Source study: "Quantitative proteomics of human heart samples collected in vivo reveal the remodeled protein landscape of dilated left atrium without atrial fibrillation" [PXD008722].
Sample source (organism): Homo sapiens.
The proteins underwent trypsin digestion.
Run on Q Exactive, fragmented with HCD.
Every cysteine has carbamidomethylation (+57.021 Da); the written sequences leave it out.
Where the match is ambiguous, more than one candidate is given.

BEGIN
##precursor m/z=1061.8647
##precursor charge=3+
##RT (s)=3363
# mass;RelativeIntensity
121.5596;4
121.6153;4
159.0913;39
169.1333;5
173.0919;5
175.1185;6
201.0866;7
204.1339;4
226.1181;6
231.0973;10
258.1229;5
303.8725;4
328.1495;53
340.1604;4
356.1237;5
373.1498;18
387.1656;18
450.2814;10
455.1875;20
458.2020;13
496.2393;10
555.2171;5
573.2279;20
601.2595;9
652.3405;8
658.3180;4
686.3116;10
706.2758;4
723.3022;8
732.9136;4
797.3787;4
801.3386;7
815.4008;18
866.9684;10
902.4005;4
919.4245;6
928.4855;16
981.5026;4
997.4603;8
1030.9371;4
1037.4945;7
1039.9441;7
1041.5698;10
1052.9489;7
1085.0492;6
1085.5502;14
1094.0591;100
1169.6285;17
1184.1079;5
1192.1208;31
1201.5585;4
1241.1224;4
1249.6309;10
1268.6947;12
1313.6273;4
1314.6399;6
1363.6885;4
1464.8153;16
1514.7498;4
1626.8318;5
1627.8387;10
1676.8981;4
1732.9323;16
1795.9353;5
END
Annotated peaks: 159.09 (immonium W); 173.09 (a2); 175.12 (y1); 201.09 (b2); 226.12 (int. PQ); 258.12 (int. WA); 340.16 (int. PQN); 373.15 (int. WAD); 387.17 (b3); 450.28 (y3); 455.19 (int. PQND); 458.20 (b4); 555.22 (b5-H2O); 573.23 (b5); 652.34 (y5); 658.32 (a6); 686.31 (b6); 732.91 (y12 2+); 801.34 (b7); 815.40 (y6); 866.97 (y15 2+); 928.49 (y7); 981.50 (y17 2+); 997.46 (b9); 1041.57 (y8); 1085.05 (y19-H2O 2+); 1085.55 (y19-NH3 2+); 1094.06 (y19 2+); 1169.63 (y9); 1192.12 (y21 2+); 1241.12 (y22-NH3 2+); 1249.63 (y22 2+); 1268.69 (y10); 1363.69 (y24 2+); 1464.82 (y12); 1732.93 (y15)
Putative IDs:
1. AEWADIDPVPQNDGPNPVVQIIYSDKFR (prob. 99%)
Modified residues: none | Calculated monoisotopic mass: 3182.5673 Da | Mass error: +1.6 ppm | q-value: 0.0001 | Protein match: Protein farnesyltransferase/geranylgeranyltransferase type-1 subunit alpha (FNTA, P49354) | Species: Homo sapiens | Neutral mass: 3182.572 Da | Order not fixed by the main ion series: A1-E2, P8-V9, P10-Q11, N12-D13, G14-N16, P17-V18, S24-D25, K26-F27